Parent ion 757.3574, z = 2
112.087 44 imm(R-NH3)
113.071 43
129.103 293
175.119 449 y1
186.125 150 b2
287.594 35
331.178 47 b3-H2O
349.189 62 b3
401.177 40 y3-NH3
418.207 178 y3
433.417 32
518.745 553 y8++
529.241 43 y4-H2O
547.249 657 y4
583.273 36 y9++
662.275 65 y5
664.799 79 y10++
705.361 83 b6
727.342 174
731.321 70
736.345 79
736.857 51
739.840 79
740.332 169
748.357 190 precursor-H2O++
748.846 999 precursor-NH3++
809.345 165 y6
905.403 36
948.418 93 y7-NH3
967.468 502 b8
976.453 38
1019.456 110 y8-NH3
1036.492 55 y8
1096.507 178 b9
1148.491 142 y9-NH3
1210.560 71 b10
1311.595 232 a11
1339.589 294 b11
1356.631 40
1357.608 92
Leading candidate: GKYEARFDENER
How sure: 99%
Theoretical neutral mass: 1512.6957 Da | Precursor mass error: +3.0 ppm | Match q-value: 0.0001 | From protein: Uncharacterized protein (SAMN02745219_02948, A0A1M6KQQ0) | Precursor neutral mass: 1512.700 Da

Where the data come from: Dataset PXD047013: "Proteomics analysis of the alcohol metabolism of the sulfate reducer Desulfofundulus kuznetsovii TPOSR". The sample was sourced from Desulfofundulus sp. TPOSR. Recorded for this sample: strain: TPOSR (DSM 110707); genome: GCF_011393055.1; material: cells; treatment: lactate (20 mM) as electron donor; time: mid-exponential phase. Digested with trypsin. Which instrument and fragmentation? Orbitrap Exploris 480 and HCD.